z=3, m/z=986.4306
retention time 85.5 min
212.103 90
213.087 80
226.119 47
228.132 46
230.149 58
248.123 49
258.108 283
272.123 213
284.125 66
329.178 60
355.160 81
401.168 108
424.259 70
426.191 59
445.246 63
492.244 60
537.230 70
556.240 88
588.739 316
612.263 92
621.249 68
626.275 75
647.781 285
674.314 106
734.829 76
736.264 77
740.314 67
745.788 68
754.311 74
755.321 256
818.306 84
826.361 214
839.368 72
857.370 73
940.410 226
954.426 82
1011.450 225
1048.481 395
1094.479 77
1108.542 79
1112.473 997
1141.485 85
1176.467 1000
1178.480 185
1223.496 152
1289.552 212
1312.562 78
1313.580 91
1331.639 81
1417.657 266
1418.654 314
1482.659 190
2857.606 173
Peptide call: AEAEGPAEANAETAVGAELPNFM[Oxidation]DDFM[Oxidation]K, probability 0.90
Calculated monoisotopic mass: 2956.2743 Da | Precursor mass error: -1.5 ppm | Explained intensity: 62% | Bond coverage: 12 of 27 | Protein match: Uncharacterized protein (PANT1444_LOCUS1925, A0A7S0E104) | Organism: Phaeocystis antarctica | Precursor neutral mass: 2956.270 Da | Order not fixed by the main ion series: A1-A3, G5-A7, E12-A14, V15-E18, P20-F22, M23-D24, D25-K28
Fragment assignments:
1176.467	y9
1112.473	y9-CH4SO
588.739	y9^2+
258.108	int. AEG
755.321	b8
940.410	b10
1011.450	b11
826.361	b9
272.123	b3
1289.552	y10
1482.659	y13-CH4SO
1223.496	b13-H2O
401.168	b4
556.240	y4
818.306	y6
355.160	int. AEGP
1312.562	b14
736.264	int. PNFM[Oxidation]DD
626.275	b7
754.311	y6-CH4SO
537.230	b6-H2O
284.125	int. EGP
492.244	y4-CH4SO
230.149	y2-CH4SO
226.119	int. GPA

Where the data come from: Taxonomy: Phaeocystis antarctica. Proteins were subjected to digestion with trypsin. The instrument in this experiment was Q Exactive.